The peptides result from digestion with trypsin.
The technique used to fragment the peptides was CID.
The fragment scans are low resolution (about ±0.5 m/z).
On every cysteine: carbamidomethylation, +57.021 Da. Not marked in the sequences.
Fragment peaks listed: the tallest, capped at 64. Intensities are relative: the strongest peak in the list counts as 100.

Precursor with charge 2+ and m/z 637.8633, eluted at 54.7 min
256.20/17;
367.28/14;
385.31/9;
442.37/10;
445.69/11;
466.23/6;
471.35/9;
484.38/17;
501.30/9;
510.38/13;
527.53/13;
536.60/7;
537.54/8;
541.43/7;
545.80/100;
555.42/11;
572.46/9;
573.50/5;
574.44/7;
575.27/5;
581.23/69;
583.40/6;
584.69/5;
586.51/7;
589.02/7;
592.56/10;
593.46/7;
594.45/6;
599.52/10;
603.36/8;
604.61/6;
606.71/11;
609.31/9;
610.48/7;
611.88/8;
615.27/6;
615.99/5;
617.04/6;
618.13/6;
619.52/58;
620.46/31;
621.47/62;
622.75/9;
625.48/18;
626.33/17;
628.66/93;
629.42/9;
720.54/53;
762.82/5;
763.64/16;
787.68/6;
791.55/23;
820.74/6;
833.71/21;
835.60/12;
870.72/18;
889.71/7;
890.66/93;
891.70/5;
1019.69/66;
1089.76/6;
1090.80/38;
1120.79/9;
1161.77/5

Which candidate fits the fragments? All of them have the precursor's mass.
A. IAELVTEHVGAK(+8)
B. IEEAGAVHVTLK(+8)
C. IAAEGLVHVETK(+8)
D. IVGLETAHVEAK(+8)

C.

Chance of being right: 99%
Ions assigned: 256.20 = y2 or b3 | 367.28 = b4-H2O or y3-H2O | 385.31 = y3 or b4 | 442.37 = b5 | 484.38 = y4 | 510.38 = y9++ or b10++ | 545.80 = y10++ | 555.42 = b6 | 572.46 = y11-H2O++ | 603.36 = y5-H2O | 621.47 = y5 | 628.66 = precursor-H2O++ | 720.54 = y6 | 791.55 = b8 | 833.71 = y7 | 890.66 = y8 | 891.70 = y8 isotope | 1019.69 = y9 | 1090.80 = y10 | 1120.79 = b11 | 1161.77 = y11